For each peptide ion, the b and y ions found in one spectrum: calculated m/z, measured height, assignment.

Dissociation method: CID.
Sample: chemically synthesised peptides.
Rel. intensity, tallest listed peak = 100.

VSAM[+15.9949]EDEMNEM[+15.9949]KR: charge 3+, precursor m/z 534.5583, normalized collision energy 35
Mz:175.119, intensity:1, annotation:y1
Mz:187.108, intensity:4, annotation:b2
Mz:225.628, intensity:1, annotation:y3++
Mz:258.145, intensity:1, annotation:b3
Mz:290.150, intensity:1, annotation:y4++
Mz:303.214, intensity:1, annotation:y2
Mz:347.171, intensity:1, annotation:y5++
Mz:405.180, intensity:1, annotation:b4
Mz:412.691, intensity:3, annotation:y6++
Mz:450.249, intensity:1, annotation:y3
Mz:477.213, intensity:5, annotation:y7++
Mz:534.726, intensity:1, annotation:y8++
Mz:579.292, intensity:1, annotation:y4
Mz:599.247, intensity:6, annotation:y9++
Mz:649.250, intensity:1, annotation:b6
Mz:672.765, intensity:23, annotation:y10++
Mz:693.335, intensity:1, annotation:y5
Mz:708.284, intensity:100, annotation:y11++
Mz:714.278, intensity:1, annotation:b12++
Mz:751.800, intensity:77, annotation:y12++
Mz:778.292, intensity:1, annotation:b7
Mz:824.375, intensity:1, annotation:y6
Mz:909.333, intensity:1, annotation:b8
Mz:953.418, intensity:1, annotation:y7
Mz:1023.376, intensity:1, annotation:b9
Mz:1068.445, intensity:1, annotation:y8
Mz:1152.418, intensity:1, annotation:b10
Mz:1197.487, intensity:1, annotation:y9
Mz:1299.454, intensity:1, annotation:b11

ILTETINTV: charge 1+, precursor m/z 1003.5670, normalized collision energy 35
Mz:328.223, intensity:9, annotation:b3
Mz:333.177, intensity:2, annotation:y3
Mz:446.261, intensity:2, annotation:y4
Mz:457.266, intensity:5, annotation:b4
Mz:547.309, intensity:10, annotation:y5
Mz:558.313, intensity:37, annotation:b5
Mz:671.397, intensity:78, annotation:b6
Mz:676.351, intensity:6, annotation:y6
Mz:777.399, intensity:18, annotation:y7
Mz:785.440, intensity:51, annotation:b7
Mz:886.488, intensity:100, annotation:b8
Mz:890.483, intensity:1, annotation:y8

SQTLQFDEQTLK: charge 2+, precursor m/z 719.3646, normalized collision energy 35
Mz:216.098, intensity:11, annotation:b2
Mz:260.197, intensity:3, annotation:y2
Mz:317.146, intensity:13, annotation:b3
Mz:361.245, intensity:10, annotation:y3
Mz:367.190, intensity:1, annotation:y6++
Mz:430.230, intensity:10, annotation:b4
Mz:489.303, intensity:10, annotation:y4
Mz:504.753, intensity:6, annotation:y8++
Mz:558.288, intensity:15, annotation:b5
Mz:561.295, intensity:2, annotation:y9++
Mz:611.819, intensity:16, annotation:y10++
Mz:618.346, intensity:16, annotation:y5
Mz:675.849, intensity:2, annotation:y11++
Mz:705.357, intensity:10, annotation:b6
Mz:733.373, intensity:40, annotation:y6
Mz:820.384, intensity:8, annotation:b7
Mz:880.441, intensity:100, annotation:y7
Mz:949.426, intensity:6, annotation:b8
Mz:1008.500, intensity:93, annotation:y8
Mz:1077.485, intensity:8, annotation:b9
Mz:1121.584, intensity:40, annotation:y9
Mz:1178.532, intensity:5, annotation:b10
Mz:1222.631, intensity:60, annotation:y10
Mz:1291.616, intensity:12, annotation:b11

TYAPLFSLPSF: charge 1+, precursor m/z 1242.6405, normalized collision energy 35
Mz:350.171, intensity:1, annotation:y3
Mz:433.208, intensity:1, annotation:b4
Mz:463.255, intensity:3, annotation:y4
Mz:546.292, intensity:2, annotation:b5
Mz:550.287, intensity:1, annotation:y5
Mz:693.361, intensity:17, annotation:b6
Mz:697.356, intensity:4, annotation:y6
Mz:780.393, intensity:7, annotation:b7
Mz:810.440, intensity:1, annotation:y7
Mz:893.477, intensity:100, annotation:b8
Mz:907.492, intensity:41, annotation:y8
Mz:978.529, intensity:17, annotation:y9
Mz:990.529, intensity:3, annotation:b9
Mz:1077.562, intensity:7, annotation:b10
Mz:1141.593, intensity:1, annotation:y10

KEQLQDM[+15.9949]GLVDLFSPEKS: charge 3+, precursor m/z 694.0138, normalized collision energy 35
Mz:234.145, intensity:8, annotation:y2
Mz:250.147, intensity:1, annotation:b4++
Mz:258.145, intensity:3, annotation:b2
Mz:274.140, intensity:1, annotation:y5++
Mz:314.177, intensity:4, annotation:b5++
Mz:363.187, intensity:2, annotation:y3
Mz:371.690, intensity:6, annotation:b6++
Mz:386.203, intensity:3, annotation:b3
Mz:404.216, intensity:3, annotation:y7++
Mz:445.208, intensity:8, annotation:b7++
Mz:460.240, intensity:43, annotation:y4
Mz:473.719, intensity:4, annotation:b8++
Mz:499.287, intensity:19, annotation:b4
Mz:511.264, intensity:11, annotation:y9++
Mz:530.261, intensity:26, annotation:b9++
Mz:547.272, intensity:65, annotation:y5
Mz:579.795, intensity:77, annotation:b10++
Mz:596.316, intensity:5, annotation:y11++
Mz:627.346, intensity:44, annotation:b5
Mz:637.308, intensity:96, annotation:b11++
Mz:669.834, intensity:27, annotation:y12++
Mz:727.348, intensity:15, annotation:y13++
Mz:742.373, intensity:6, annotation:b6
Mz:767.385, intensity:87, annotation:b13++
Mz:791.377, intensity:7, annotation:y14++
Mz:807.425, intensity:12, annotation:y7
Mz:810.901, intensity:95, annotation:b14++
Mz:847.919, intensity:11, annotation:y15++
Mz:889.408, intensity:10, annotation:b7
Mz:911.948, intensity:7, annotation:y16++
Mz:922.452, intensity:64, annotation:y8
Mz:923.948, intensity:100, annotation:b16++
Mz:946.430, intensity:9, annotation:b8
Mz:976.469, intensity:30, annotation:y17++
Mz:987.996, intensity:58, annotation:b17++
Mz:1021.520, intensity:31, annotation:y9
Mz:1059.514, intensity:13, annotation:b9
Mz:1134.604, intensity:3, annotation:y10
Mz:1158.582, intensity:5, annotation:b10
Mz:1191.626, intensity:1, annotation:y11
Mz:1273.609, intensity:2, annotation:b11
Mz:1386.693, intensity:1, annotation:b12
Mz:1533.762, intensity:2, annotation:b13
Mz:1620.794, intensity:1, annotation:b14

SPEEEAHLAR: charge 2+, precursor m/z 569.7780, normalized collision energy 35
Mz:175.119, intensity:19, annotation:y1
Mz:185.092, intensity:13, annotation:b2
Mz:246.156, intensity:26, annotation:y2
Mz:284.172, intensity:2, annotation:y5++
Mz:314.135, intensity:17, annotation:b3
Mz:348.693, intensity:4, annotation:y6++
Mz:359.240, intensity:53, annotation:y3
Mz:390.662, intensity:5, annotation:b7++
Mz:413.214, intensity:20, annotation:y7++
Mz:443.177, intensity:25, annotation:b4
Mz:447.204, intensity:7, annotation:b8++
Mz:477.736, intensity:53, annotation:y8++
Mz:482.722, intensity:2, annotation:b9++
Mz:496.299, intensity:87, annotation:y4
Mz:526.262, intensity:100, annotation:y9++
Mz:567.336, intensity:2, annotation:y5
Mz:643.257, intensity:19, annotation:b6
Mz:696.379, intensity:73, annotation:y6
Mz:780.316, intensity:25, annotation:b7
Mz:825.421, intensity:83, annotation:y7
Mz:893.400, intensity:35, annotation:b8
Mz:954.464, intensity:40, annotation:y8
Mz:964.437, intensity:28, annotation:b9
Mz:1051.517, intensity:1, annotation:y9

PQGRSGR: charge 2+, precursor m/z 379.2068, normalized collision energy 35
Mz:175.119, intensity:82, annotation:y1
Mz:220.124, intensity:5, annotation:b4++
Mz:226.119, intensity:86, annotation:b2
Mz:232.140, intensity:23, annotation:y2
Mz:238.140, intensity:11, annotation:y4++
Mz:266.651, intensity:71, annotation:y5++
Mz:283.140, intensity:27, annotation:b3
Mz:292.151, intensity:32, annotation:b6++
Mz:319.172, intensity:70, annotation:y3
Mz:330.680, intensity:100, annotation:y6++
Mz:439.241, intensity:36, annotation:b4
Mz:475.274, intensity:7, annotation:y4
Mz:526.273, intensity:9, annotation:b5
Mz:532.295, intensity:100, annotation:y5
Mz:583.295, intensity:88, annotation:b6
Mz:660.354, intensity:30, annotation:y6

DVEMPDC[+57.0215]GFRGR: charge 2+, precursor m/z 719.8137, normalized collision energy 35
Mz:215.103, intensity:2, annotation:b2
Mz:232.140, intensity:2, annotation:y2
Mz:344.145, intensity:8, annotation:b3
Mz:376.685, intensity:49, annotation:y6++
Mz:388.242, intensity:1, annotation:y3
Mz:434.198, intensity:2, annotation:y7++
Mz:475.186, intensity:6, annotation:b4
Mz:482.725, intensity:7, annotation:y8++
Mz:535.310, intensity:1, annotation:y4
Mz:548.245, intensity:28, annotation:y9++
Mz:572.238, intensity:2, annotation:b5
Mz:592.331, intensity:1, annotation:y5
Mz:604.247, intensity:2, annotation:b10++
Mz:612.766, intensity:3, annotation:y10++
Mz:632.758, intensity:1, annotation:b11++
Mz:662.300, intensity:100, annotation:y11++
Mz:687.265, intensity:5, annotation:b6
Mz:752.362, intensity:23, annotation:y6
Mz:847.296, intensity:1, annotation:b7
Mz:867.389, intensity:1, annotation:y7
Mz:904.318, intensity:3, annotation:b8
Mz:964.442, intensity:4, annotation:y8
Mz:1051.386, intensity:1, annotation:b9
Mz:1095.482, intensity:1, annotation:y9
Mz:1207.487, intensity:3, annotation:b10
Mz:1224.525, intensity:1, annotation:y10
Mz:1264.509, intensity:2, annotation:b11
Mz:1323.593, intensity:1, annotation:y11